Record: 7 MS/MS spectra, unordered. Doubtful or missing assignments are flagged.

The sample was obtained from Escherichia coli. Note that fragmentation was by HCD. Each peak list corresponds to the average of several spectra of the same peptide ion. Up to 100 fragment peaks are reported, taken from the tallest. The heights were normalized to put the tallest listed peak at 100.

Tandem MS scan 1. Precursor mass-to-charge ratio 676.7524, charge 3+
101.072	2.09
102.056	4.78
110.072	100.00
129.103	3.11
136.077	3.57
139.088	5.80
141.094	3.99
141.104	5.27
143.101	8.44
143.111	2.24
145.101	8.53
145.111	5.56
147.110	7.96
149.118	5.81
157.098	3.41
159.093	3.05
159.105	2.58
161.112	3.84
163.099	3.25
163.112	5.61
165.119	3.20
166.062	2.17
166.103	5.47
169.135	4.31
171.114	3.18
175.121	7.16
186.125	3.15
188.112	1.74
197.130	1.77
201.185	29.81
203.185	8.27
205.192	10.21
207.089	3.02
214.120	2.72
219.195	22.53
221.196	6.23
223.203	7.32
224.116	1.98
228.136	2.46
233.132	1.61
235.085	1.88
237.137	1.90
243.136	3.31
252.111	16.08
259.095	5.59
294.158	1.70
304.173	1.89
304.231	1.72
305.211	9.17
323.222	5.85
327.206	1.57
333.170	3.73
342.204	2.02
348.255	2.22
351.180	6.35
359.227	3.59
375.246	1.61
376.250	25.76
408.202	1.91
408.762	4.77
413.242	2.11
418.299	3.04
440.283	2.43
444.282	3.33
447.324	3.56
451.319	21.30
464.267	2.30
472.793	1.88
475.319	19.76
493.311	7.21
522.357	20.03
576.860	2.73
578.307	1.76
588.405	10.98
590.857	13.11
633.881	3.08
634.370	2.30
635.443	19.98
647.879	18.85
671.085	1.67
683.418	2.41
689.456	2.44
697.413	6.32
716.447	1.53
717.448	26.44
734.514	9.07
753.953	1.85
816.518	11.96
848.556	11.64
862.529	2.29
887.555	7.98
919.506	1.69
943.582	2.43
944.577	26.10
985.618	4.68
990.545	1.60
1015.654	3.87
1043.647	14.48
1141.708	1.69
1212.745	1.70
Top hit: (+304.21)-AVLEVAGVHNVLAK(+304.21)
Estimated confidence: firm, 99%
Calculated mass: 2027.2353 Da | Share of listed intensity explained: 65%
Fragment matches:
- imm(H), 110.072
- b4, 717.448
- b7, 944.577
- b1, 376.250
- y1, 451.319
- y2, 522.357
- y3, 635.443
- b2, 475.319
- b10++, 647.879
- HN internal, 252.111
- b8, 1043.647
- b9++, 590.857
- b5, 816.518
- y5, 848.556
- b3, 588.405
- whole tag, 305.211
- y4, 734.514
- b6, 887.555
- y6++, 493.311
- VHN internal, 351.180
- b11++, 697.413
- imm(E), 102.056
- y6, 985.618
- a8, 1015.654
- a2, 447.324
- GV internal, 157.098
- LE internal, 243.136
- VA internal, 171.114
- NV-CO internal, 186.125
- GV-CO internal, 129.103
- NV internal, 214.120
- VAG internal, 228.136
- a4, 689.456
- HNVL internal, 464.267
- a1, 348.255
- LEVA internal, 413.242
- VLE internal, 342.204
- HN-CO internal, 224.116
- GVHN internal, 408.202
- VH internal, 237.137
- b12++, 753.953
- y9, 1212.745
- GVH internal, 294.158
- y8, 1141.708
- prec-NH3+++, 671.085
- NVL internal, 327.206

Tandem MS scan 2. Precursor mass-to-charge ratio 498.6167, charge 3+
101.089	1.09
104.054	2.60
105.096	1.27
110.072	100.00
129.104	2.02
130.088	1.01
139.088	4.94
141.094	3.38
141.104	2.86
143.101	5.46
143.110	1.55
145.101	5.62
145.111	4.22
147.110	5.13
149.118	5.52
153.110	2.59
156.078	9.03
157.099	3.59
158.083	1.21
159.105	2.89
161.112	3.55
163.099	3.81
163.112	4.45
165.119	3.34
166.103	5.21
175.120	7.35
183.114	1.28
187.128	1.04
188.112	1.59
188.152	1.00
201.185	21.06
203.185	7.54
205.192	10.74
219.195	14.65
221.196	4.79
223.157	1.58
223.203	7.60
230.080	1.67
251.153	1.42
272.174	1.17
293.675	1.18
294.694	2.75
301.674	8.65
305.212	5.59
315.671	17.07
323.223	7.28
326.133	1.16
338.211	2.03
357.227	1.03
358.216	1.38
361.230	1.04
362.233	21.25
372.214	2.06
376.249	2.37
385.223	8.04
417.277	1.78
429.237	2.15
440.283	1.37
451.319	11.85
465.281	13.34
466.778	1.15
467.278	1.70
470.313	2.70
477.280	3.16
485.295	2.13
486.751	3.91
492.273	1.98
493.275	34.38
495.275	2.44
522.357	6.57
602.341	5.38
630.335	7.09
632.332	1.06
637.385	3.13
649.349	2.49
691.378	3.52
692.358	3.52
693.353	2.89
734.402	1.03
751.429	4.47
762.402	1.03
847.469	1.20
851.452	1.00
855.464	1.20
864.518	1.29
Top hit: (+304.21)-GMHLNDAK(+304.21)
Estimated confidence: firm, 99%
Calculated mass: 1492.8282 Da | Share of listed intensity explained: 51%
Fragment matches:
- imm(H), 110.072
- b2, 493.275
- b1, 362.233
- b3++, 315.671
- a2, 465.281
- y1, 451.319
- b3, 630.335
- y2, 522.357
- whole tag, 305.212
- a3, 602.341
- y4, 751.429
- b6++, 486.751
- y3, 637.385
- imm(M), 104.054
- b5++, 429.237
- b4++, 372.214
- ND internal, 230.080
- HL-CO internal, 223.157
- HL internal, 251.153
- y5, 864.518
- y4-NH3, 734.402

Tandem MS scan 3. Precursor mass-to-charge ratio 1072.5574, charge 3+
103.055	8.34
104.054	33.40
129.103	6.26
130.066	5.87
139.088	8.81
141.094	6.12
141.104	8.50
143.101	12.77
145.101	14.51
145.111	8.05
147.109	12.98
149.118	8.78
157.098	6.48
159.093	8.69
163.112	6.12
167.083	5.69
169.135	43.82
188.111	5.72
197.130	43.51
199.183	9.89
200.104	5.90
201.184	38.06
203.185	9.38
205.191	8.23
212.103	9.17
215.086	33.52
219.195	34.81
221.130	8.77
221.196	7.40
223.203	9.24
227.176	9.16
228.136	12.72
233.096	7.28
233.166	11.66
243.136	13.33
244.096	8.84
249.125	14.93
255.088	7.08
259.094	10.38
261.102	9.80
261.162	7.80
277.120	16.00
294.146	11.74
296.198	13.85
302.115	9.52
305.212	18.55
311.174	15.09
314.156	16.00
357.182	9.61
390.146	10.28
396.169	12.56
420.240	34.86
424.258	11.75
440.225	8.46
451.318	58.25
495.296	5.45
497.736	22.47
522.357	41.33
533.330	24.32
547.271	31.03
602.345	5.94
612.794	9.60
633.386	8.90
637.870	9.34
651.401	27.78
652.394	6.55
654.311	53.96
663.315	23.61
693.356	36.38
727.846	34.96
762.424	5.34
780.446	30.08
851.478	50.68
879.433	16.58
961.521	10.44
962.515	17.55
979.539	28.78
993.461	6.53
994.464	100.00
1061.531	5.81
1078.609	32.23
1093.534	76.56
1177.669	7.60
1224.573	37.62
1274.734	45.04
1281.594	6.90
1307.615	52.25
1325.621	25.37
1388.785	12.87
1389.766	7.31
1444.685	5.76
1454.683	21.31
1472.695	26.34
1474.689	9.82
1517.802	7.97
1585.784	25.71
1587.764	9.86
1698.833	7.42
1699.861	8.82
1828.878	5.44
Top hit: (+304.21)-DLC(+57.02)WDVMTFIIENPVVQAEEAK(+304.21)
Estimated confidence: firm, 99%
Calculated mass: 3214.6504 Da | Share of listed intensity explained: 70%
Fragment matches:
- b5, 994.464
- b6, 1093.534
- y1, 451.318
- b8-H2O, 1307.615
- y5, 851.478
- y9, 1274.734
- PV-CO internal, 169.135
- PV internal, 197.130
- y2, 522.357
- b7, 1224.573
- b3, 693.356
- b1, 420.240
- MT-H2O internal, 215.086
- imm(M), 104.054
- y7, 1078.609
- y4, 780.446
- y6, 979.539
- y3, 651.401
- b9, 1472.695
- b10, 1585.784
- b8, 1325.621
- b2, 533.330
- b9-H2O, 1454.683
- whole tag, 305.212
- y6-NH3, 962.515
- b4, 879.433
- NPV internal, 311.174
- TF internal, 249.125
- PVV internal, 296.198
- IE internal, 243.136
- y10, 1388.785
- VQ internal, 228.136
- PVVQ internal, 424.258
- FI-CO internal, 233.166
- y6-H2O, 961.521
- EE internal, 259.094
- II-CO internal, 199.183
- IEN internal, 357.182
- WD internal, 302.115
- y9++, 637.870
- NP internal, 212.103
- II internal, 227.176
- y3-H2O, 633.386
- EN internal, 244.096
- b11 iso1, 1699.861
- TF-CO internal, 221.130
- imm(W), 159.093
- y11, 1517.802
- FI internal, 261.162
- y8, 1177.669
- b11, 1698.833
- y10 iso1, 1389.766
- MT internal, 233.096
- y3 iso1, 652.394
- QA internal, 200.104
- a9, 1444.685
- PVVQA internal, 495.296
- y4-H2O, 762.424

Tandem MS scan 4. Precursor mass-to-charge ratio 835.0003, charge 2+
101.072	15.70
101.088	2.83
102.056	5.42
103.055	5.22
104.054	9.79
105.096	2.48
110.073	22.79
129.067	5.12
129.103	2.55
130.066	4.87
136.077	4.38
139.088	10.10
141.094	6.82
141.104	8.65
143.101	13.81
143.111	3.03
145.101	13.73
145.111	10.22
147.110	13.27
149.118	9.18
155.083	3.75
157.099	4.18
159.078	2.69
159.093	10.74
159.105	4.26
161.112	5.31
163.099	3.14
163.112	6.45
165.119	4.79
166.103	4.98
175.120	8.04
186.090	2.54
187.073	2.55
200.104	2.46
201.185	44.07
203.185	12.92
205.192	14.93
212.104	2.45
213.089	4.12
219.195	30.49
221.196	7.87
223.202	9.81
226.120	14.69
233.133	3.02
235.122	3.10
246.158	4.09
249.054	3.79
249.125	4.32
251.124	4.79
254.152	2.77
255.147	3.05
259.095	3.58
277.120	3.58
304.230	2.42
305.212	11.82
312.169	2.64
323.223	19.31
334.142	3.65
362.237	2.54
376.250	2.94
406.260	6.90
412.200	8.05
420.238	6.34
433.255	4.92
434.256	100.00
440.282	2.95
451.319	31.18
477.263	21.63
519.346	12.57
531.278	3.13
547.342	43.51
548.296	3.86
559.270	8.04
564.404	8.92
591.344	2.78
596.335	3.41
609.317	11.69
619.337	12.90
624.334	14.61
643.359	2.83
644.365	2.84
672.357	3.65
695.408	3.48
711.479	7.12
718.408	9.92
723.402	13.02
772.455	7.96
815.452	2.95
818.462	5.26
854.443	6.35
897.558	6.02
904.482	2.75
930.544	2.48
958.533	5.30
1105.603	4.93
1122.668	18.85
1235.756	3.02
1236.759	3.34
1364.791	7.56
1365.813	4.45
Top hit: (+304.21)-EIPQWFIK(+304.21)
Estimated confidence: firm, 99%
Calculated mass: 1667.9860 Da | Share of listed intensity explained: 37%
Fragment matches:
- b1, 434.256
- b2, 547.342
- y1, 451.319
- y6, 1122.668
- imm(Q), 101.072
- a2, 519.346
- whole tag, 305.212
- imm(W), 159.093
- y2, 564.404
- PQW internal, 412.200
- PQWF internal, 559.270
- b4, 772.455
- y3, 711.479
- a1, 406.260
- y4, 897.558
- imm(E), 102.056
- b5, 958.533
- b6, 1105.603
- PQWFI internal, 672.357
- y7 iso1, 1236.759
- y7, 1235.756
- a5, 930.544

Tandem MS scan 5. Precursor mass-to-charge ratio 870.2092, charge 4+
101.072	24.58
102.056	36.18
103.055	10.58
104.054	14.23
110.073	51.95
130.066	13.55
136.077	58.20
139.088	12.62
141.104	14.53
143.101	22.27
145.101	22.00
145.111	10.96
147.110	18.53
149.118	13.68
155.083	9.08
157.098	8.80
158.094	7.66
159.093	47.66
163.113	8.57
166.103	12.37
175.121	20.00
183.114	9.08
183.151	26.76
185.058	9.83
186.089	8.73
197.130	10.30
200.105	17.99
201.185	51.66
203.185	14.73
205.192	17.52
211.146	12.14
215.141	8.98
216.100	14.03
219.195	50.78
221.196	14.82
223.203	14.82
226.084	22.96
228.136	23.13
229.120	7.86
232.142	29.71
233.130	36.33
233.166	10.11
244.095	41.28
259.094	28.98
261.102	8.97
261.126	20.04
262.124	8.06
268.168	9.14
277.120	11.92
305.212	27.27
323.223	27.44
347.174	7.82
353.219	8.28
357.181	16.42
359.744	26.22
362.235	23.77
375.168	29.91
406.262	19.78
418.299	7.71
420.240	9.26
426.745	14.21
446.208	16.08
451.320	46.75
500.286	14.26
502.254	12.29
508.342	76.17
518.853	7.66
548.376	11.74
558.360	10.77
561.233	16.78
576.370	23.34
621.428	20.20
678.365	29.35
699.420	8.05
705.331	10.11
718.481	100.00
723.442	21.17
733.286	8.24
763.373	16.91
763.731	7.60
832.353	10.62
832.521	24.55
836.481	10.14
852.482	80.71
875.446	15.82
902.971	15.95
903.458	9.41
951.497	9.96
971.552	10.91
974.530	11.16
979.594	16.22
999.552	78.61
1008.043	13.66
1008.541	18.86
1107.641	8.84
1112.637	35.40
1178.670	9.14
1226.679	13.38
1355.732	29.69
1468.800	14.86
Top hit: (+304.21)-GITFEFINELPYNADN(+0.98)GVAQFNPLGK(+304.21)
Estimated confidence: fair, 80%
Not ruled out: (+304.21)-GITFEFINELPYN(+0.98)ADNGVAQFNPLGK(+304.21) (speculative, 15%)
The peaks do not settle the modification site.
Fragment matches (top candidate):
- y4, 718.481
- b5, 852.482
- b6, 999.552
- y2, 508.342
- imm(Y), 136.077
- y1, 451.320
- imm(E), 102.056
- b7, 1112.637
- PYN internal, 375.168
- b9, 1355.732
- whole tag, 305.212
- y4++, 359.744
- imm(Q), 101.072
- y5, 832.521
- b1, 362.235
- b3, 576.370
- GVA internal, 228.136
- b4, 723.442
- y3, 621.428
- PYNAD internal, 561.233
- INE internal, 357.181
- y6, 979.594
- PYNA internal, 446.208
- b10, 1468.800
- b8, 1226.679
- a3, 548.376
- a6, 971.552
- b3-H2O, 558.360
- PLG internal, 268.168
- AQF internal, 347.174

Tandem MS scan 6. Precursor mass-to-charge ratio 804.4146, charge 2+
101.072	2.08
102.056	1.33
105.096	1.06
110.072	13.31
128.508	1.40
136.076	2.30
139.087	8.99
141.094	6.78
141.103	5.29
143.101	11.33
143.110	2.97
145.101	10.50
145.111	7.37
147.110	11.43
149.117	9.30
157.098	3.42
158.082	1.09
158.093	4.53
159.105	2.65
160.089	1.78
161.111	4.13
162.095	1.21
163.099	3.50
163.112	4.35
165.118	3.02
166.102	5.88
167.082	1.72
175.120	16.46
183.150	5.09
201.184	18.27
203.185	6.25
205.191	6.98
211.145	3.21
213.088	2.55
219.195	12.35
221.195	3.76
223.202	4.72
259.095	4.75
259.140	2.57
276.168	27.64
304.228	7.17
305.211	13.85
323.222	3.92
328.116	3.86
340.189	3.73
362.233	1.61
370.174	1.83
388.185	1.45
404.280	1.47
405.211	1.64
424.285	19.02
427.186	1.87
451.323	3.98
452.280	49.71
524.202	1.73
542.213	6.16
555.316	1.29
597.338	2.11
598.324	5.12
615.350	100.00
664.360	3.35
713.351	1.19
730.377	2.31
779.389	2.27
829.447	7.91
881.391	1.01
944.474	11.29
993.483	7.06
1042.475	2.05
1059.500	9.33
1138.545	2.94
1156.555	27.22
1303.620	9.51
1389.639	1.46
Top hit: (+304.21)-FPN(+0.98)DVDPIETR
Estimated confidence: firm, 99%
Calculated mass: 1606.8146 Da | Share of listed intensity explained: 61%
Fragment matches:
- y5, 615.350
- b1, 452.280
- y2, 276.168
- y10, 1156.555
- a1, 424.285
- y1, 175.120
- whole tag, 305.211
- y8, 944.474
- y9, 1059.500
- y7, 829.447
- b6, 993.483
- PN(+0.98)DVD internal, 542.213
- y5-NH3, 598.324
- PI-CO internal, 183.150
- y1-NH3, 158.093
- PN(+0.98)D internal, 328.116
- PIE internal, 340.189
- b3, 664.360
- PI internal, 211.145
- y10-H2O, 1138.545
- y2-NH3, 259.140
- PN(+0.98) internal, 213.088
- y6, 730.377
- b4, 779.389
- y5-H2O, 597.338
- y9-NH3, 1042.475
- PN(+0.98)DV internal, 427.186
- y3, 405.211
- y3-NH3, 388.185
- imm(E), 102.056
- y6-NH3, 713.351

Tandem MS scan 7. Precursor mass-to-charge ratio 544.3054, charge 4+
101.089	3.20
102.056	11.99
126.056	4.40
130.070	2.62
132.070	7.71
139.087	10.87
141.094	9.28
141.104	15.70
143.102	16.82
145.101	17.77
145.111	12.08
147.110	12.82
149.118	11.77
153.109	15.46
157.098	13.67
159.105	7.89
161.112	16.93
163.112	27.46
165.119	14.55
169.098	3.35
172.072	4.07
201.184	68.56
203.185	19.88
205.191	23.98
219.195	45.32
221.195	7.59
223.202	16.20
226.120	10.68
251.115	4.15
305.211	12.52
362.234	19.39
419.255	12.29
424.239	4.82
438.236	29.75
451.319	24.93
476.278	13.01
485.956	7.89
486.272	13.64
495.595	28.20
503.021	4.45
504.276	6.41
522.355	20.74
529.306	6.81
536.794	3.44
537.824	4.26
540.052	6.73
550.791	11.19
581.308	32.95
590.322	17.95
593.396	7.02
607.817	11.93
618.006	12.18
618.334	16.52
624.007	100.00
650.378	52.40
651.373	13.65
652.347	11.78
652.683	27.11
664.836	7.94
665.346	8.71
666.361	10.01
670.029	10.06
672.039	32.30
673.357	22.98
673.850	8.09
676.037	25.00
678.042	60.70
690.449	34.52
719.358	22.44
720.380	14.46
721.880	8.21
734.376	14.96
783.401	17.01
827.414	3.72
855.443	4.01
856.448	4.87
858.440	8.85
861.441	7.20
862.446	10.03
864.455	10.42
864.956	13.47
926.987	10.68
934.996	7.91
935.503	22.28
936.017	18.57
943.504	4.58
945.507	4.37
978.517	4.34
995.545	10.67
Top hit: (+304.21)-GGGNERPQNNRPAAK(+304.21)
Estimated confidence: firm, 99%
Calculated mass: 2173.1926 Da | Share of listed intensity explained: 29%
Fragment matches:
- y9++, 650.378
- y4, 690.449
- b6++, 438.236
- b11+++, 495.595
- y1, 451.319
- b5, 719.358
- y2, 522.355
- b1, 362.234
- b4, 590.322
- b11-NH3++, 734.376
- b3, 476.278
- whole tag, 305.211
- b2, 419.255
- imm(E), 102.056
- b9++, 607.817
- b8++, 550.791
- b14++, 862.446
- b6-NH3, 858.440
- b10++ iso1, 665.346
- b10++, 664.836
- y10+++, 485.956
- y3, 593.396
- y7-NH3++, 529.306
- prec-NH3++++, 540.052
- y7++, 537.824